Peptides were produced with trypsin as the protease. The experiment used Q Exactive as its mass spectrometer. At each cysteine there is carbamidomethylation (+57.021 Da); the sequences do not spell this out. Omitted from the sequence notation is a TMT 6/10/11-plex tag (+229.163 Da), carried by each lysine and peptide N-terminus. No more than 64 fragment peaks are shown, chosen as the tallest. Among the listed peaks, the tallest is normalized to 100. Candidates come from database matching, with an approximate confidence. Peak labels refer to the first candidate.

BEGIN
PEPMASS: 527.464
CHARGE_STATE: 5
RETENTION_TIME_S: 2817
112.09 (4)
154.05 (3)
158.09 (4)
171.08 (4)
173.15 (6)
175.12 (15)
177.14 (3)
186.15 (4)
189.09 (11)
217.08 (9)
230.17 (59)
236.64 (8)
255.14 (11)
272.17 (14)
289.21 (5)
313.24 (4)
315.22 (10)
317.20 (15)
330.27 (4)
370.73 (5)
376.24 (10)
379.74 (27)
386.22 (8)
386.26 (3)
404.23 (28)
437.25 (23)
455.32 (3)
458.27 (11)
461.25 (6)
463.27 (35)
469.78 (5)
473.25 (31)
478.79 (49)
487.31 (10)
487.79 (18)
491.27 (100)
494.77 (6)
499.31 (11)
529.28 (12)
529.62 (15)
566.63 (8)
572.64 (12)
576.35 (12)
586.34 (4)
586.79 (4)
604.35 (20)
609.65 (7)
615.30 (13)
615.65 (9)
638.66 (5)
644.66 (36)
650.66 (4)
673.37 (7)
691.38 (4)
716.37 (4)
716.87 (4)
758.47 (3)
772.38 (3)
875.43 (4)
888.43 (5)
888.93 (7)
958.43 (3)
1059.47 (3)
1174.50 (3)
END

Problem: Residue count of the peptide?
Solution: It has 17 residues.

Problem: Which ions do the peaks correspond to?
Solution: 175.12 = y1, 272.17 = y2, 315.22 = y3^2, 758.47 = y4, 379.74 = y4^2, 437.25 = y5^2, 494.77 = y6^2, 317.20 = b1, 404.23 = b2, 491.27 = b3, 604.35 = b4, 691.38 = b5, 158.09 = y1-NH3, 255.14 = y2-NH3, 370.73 = y4-H2O^2, 529.28 = y7-H3PO4^2, 586.79 = y8-H3PO4^2, 615.30 = y9-H3PO4^2, 386.22 = b2-H2O, 473.25 = b3-H2O, 586.34 = b4-H2O, 673.37 = b5-H2O, 289.21 = a1, 376.24 = a2, 463.27 = a3, 576.35 = a4, 189.09 = int. SE-CO, 217.08 = int. SE, 455.32 = int. KP, 487.31 = int. EK, 112.09 = immonium R-NH3, 230.17 = whole tag

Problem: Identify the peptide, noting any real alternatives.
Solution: {"SSSISEEKGDS[+79.9663]DDEKPR": 0.99}

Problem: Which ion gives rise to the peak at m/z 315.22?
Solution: At m/z 315.22 the ion is y3^2, which denotes the last 3 residues (KPR), charge 2+.

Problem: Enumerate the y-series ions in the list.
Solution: y1, y2, y3, y4, y5 and y6.